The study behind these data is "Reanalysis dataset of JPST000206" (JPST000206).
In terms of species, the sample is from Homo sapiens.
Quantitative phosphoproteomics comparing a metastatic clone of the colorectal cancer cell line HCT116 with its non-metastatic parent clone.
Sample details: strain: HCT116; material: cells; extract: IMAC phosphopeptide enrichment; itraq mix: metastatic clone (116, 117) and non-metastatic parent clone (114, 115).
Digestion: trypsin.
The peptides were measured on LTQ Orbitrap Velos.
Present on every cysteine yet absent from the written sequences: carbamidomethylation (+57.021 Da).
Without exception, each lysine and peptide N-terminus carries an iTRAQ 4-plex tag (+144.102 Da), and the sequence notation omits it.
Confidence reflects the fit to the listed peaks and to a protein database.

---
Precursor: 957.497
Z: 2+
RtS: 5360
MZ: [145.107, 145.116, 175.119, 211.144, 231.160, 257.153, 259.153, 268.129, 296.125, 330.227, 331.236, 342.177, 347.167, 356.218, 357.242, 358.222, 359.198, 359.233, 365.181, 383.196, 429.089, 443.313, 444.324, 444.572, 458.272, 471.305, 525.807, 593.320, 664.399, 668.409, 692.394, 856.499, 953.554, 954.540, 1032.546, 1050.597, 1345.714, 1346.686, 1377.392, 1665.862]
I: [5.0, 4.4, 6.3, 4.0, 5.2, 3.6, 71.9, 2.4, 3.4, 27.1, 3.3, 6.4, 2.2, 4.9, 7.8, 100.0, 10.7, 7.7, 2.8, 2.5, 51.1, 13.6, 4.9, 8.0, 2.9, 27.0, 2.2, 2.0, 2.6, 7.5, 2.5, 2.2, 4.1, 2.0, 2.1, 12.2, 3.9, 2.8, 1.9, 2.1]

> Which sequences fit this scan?
NVIPDT(+79.97)PPSTPLVPSR (0.99)

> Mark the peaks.
m/z 358.222: b2
m/z 259.153: b1
m/z 330.227: a2
m/z 471.305: b3
m/z 443.313: a3
m/z 1050.597: y10
m/z 359.198: y3
m/z 668.409: y6
m/z 342.177: y3-17
m/z 175.119: y1
m/z 231.160: a1
m/z 145.107: intact tag
m/z 444.324: a3 iso1
m/z 953.554: y9
m/z 211.144: int. IP
m/z 1345.714: y13-98
m/z 331.236: a2 iso1
m/z 458.272: y4
m/z 383.196: int. PPST
m/z 525.807: y10^2+
m/z 856.499: y8

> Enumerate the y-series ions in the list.
y1, y3, y4, y6, y8, y9 and y10.

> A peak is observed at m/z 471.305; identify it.
The ion observed at m/z 471.305 is b3. It represents the first 3 residues (NVI), charge 1+.

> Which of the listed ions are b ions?
b1, b2 and b3.